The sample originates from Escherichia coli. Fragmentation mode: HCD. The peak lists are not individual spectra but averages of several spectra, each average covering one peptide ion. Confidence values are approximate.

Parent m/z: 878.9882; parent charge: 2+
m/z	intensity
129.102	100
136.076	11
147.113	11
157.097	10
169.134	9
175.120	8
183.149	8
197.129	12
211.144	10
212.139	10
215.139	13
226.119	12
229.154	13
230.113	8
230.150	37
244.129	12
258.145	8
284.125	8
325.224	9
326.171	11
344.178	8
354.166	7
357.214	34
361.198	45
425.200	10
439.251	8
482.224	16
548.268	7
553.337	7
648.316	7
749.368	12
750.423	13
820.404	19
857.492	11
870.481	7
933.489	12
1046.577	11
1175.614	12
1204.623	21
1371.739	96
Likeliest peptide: [+43.0058]-LTKPVELIATLDDSAK
Certainty: 0.65
Could also be: LTK[+43.0058]PVELIATLDDSAK, 0.30
Organism: Escherichia coli
Assigned peaks for the leading candidate: 129.102 [a1], 147.113 [y1], 157.097 [b1], 169.134 [int. PV-CO], 197.129 [int. PV], 215.139 [int. TL], 230.150 [a2], 258.145 [b2], 325.224 [int. KPV], 326.171 [int. PVE], 439.251 [int. PVEL], 648.316 [y6], 749.368 [y7], 750.423 [y14++], 820.404 [y8], 870.481 [prec-NH3++], 933.489 [y9], 1046.577 [y10], 1175.614 [y11], 1371.739 [y13]